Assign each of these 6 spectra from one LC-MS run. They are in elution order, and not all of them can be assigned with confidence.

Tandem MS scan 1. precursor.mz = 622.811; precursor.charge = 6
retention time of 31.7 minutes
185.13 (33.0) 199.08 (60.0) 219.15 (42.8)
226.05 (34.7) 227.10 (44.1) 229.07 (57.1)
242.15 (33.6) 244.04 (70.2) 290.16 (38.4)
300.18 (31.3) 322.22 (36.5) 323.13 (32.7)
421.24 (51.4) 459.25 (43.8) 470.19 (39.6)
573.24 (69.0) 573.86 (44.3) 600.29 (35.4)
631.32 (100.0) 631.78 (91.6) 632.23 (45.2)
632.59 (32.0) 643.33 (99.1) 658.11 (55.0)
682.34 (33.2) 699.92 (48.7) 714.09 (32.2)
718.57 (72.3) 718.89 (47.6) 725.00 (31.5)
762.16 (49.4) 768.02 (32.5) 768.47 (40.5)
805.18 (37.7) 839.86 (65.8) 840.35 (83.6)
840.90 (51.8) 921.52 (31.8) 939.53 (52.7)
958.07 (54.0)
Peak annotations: y5 (643.33), y8 (939.53), y18+++ (725.00), y19+++ (768.02), b3 (229.07)
Shortlist: {"GGNVFAALIQDQSEEEEEEEKHPPKPAKPEKNR at M+1": "85%"}
PTMs: none; Molecular formula: C160H252N46O57; Monoisotopic mass: 3729.8234 Da; Species: Homo sapiens; Precursor neutral mass: 3730.822 Da (M+1 peak); Order not fixed by the main ion series: G1-N3, V4-E14, E16-K25, P26-K28, P29-R33

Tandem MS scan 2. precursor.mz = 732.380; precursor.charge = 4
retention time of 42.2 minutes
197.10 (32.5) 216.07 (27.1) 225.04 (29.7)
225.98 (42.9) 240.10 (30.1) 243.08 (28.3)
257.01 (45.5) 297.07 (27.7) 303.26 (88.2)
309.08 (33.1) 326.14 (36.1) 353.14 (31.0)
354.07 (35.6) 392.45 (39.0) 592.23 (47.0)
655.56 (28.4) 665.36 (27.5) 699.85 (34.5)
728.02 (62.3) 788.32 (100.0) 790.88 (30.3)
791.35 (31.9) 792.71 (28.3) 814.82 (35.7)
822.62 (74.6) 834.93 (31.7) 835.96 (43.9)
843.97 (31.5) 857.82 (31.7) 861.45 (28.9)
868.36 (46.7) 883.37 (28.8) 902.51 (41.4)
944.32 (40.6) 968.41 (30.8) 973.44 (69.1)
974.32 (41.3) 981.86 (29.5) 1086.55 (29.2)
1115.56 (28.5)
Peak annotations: y6 (592.23), y6++ (297.07), y8 (788.32), y9 (902.51), y10 (973.44), y11 (1086.55), y16++ (792.71), y17++ (835.96), y23+++ (814.82), b3 (257.01), b3-NH3 (240.10), b4-H2O (353.14), b4-NH3 (354.07), y10 isotope (974.32)
Shortlist: {"QGANINEIRQMSGAQIKIANPVEGSSGR at M+1": "90%"}
PTMs: none; Molecular formula: C120H205N41O42S; Monoisotopic mass: 2924.4887 Da; Species: Homo sapiens; Precursor neutral mass: 2925.491 Da (M+1 peak); Order not fixed by the main ion series: Q1-A3, N4-I5, N6-M11, G13-K17, P21-V22, E23-R28

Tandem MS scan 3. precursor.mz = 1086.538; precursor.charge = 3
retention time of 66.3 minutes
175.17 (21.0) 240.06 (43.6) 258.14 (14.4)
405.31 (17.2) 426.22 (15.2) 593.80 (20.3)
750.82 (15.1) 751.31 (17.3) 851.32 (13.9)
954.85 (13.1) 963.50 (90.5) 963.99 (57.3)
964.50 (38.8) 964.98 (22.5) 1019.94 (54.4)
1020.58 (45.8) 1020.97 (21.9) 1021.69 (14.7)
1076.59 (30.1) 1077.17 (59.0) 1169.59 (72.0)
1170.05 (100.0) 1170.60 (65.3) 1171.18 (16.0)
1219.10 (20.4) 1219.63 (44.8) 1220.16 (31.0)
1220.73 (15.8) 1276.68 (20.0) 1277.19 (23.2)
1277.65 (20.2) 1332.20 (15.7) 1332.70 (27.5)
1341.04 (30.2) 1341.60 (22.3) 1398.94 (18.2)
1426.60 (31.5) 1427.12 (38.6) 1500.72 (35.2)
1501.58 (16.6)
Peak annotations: y1 (175.17), y11++ (593.80), y13++ (751.31), y15++ (851.32), y17++ (963.99), y18++ (1020.58), y19++ (1077.17), y20++ (1170.05), y21++ (1219.63), y22++ (1277.19), y23++ (1341.04), y24++ (1398.94), y25++ (1427.12), y26++ (1500.72), b2 (258.14), b3 (405.31), y23-H2O++ (1332.20), b2-H2O (240.06)
Shortlist: {"EKFGDQDVWILPQAEWQ(deam)PGETLRGTAER": "45%", "EKFGDQ(deam)DVWILPQAEWQPGETLRGTAER": "30%", "EKFGDQDVWILPQAEWQPGETLRGTAER at M+1": "15%"}
Species: Homo sapiens; Precursor neutral mass: 3256.592 Da

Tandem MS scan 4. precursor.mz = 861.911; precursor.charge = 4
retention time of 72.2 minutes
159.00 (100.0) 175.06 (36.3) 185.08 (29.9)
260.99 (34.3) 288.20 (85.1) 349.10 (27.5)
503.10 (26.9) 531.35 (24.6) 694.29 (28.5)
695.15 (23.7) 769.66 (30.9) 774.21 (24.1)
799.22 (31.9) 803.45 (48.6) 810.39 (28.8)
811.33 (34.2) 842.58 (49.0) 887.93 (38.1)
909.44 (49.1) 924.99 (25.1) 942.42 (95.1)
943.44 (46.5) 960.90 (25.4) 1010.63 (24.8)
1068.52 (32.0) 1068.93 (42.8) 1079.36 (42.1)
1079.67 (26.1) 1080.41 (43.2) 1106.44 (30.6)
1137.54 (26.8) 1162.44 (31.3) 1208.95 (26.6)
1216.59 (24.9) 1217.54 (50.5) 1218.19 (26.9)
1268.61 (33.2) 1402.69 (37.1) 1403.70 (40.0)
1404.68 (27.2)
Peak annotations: y1 (175.06), y2 (288.20), y4 (531.35), y5 (694.29), y7 (942.42), y8 (1079.36), y9 (1216.59), y17+++ (774.21), y18++ (1217.54), b2 (260.99), b4 (503.10), b6++ (349.10), b7 (810.39), b8 (909.44), y18-NH3++ or y18-H2O++ (1208.95), y10 or y22++ (1402.69), imm(W) (159.00), y7 isotope (943.44)
Shortlist: {"YPIEHGIVTNWDDMEKIWHHTFYNELR at M+1": "55%", "YPIEHGIVTNWDDMEKIWHHTFYN(deam)ELR": "10%", "YPIEHGIVTN(deam)WDDMEKIWHHTFYNELR": "5%"}
Precursor neutral mass: 3443.615 Da (M+1 peak)

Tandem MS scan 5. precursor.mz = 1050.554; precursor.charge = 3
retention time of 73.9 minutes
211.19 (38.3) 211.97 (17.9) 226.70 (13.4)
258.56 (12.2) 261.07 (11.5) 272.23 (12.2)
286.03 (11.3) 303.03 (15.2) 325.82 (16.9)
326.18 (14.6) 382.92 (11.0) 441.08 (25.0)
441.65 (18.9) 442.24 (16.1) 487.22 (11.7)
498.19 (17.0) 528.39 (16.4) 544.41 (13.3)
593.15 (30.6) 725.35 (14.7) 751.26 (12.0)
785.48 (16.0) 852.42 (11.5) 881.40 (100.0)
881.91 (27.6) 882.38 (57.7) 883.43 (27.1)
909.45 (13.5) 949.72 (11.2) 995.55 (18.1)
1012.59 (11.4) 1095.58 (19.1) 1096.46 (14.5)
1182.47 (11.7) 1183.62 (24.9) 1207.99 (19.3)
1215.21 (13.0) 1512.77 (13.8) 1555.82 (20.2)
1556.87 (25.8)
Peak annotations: y2 (303.03), y6 (785.48), y7++ (441.65), y8 (995.55), y8++ (498.19), y10 (1183.62), y13 (1556.87), y17++ (1012.59), b2-H2O (211.19), b3-H2O (326.18), b4-H2O (441.08)
Shortlist: {"EVDDLGPEVGDIKIIPLYSTLPPQQQ(deam)QR": "35%", "EVDDLGPEVGDIKIIPLYSTLPPQQ(deam)QQR": "20%", "EVDDLGPEVGDIKIIPLYSTLPPQ(deam)QQQR": "20%", "EVDDLGPEVGDIKIIPLYSTLPPQQQQ(deam)R": "10%"}
Positional isomers that this scan does not fully resolve.
Species: Homo sapiens; Precursor neutral mass: 3148.640 Da

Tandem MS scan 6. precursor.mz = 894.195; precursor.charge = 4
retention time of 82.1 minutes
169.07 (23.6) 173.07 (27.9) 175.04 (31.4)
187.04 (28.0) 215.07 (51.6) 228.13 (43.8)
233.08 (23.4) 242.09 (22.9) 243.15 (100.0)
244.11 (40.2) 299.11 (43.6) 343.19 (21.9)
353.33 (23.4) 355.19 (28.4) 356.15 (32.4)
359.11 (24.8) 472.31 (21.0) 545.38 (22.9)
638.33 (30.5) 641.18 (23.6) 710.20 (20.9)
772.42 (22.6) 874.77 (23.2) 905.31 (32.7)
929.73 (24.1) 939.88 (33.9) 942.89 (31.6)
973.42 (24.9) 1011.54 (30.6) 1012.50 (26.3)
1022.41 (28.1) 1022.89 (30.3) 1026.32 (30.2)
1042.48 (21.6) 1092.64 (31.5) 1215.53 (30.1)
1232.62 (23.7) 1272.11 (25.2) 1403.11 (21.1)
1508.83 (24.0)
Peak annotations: y3 (359.11), y5 (545.38), y9 (973.42), y11 (1232.62), y13 (1508.83), y16++ (929.73), y18++ (1022.41), b2 (243.15), b3 (356.15), b11 (1215.53), y2-H2O (242.09), a2 (215.07)
Shortlist: {"IELNDSVNENSDTVGQIVHYIMKNEANADVLK at M+1": "90%"}
PTMs: none; Molecular formula: C152H246N42O55S; Monoisotopic mass: 3571.7464 Da; Species: Homo sapiens; Precursor neutral mass: 3572.751 Da (M+1 peak); Order not fixed by the main ion series: I1-E2, N4-S11, D12-V14, G15-Q16, I17-H19, Y20-I21, M22-K23, N24-N27, A28-D29, V30-K32

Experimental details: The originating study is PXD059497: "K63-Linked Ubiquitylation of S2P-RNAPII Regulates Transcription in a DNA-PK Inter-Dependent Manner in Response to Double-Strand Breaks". The sample analysed here came from Homo sapiens. Conditions of this sample: strain: U2OS; material: cell lysate immunoprecipitate; treatment: neocarzinostatin; time: 2 h; antibody: control IgG; extract: immunoprecipitation, on-bead digestion. The digest was prepared with trypsin. Measured on Orbitrap Fusion Lumos (HCD). Fragments were measured at unit resolution, so match them within 0.5 m/z.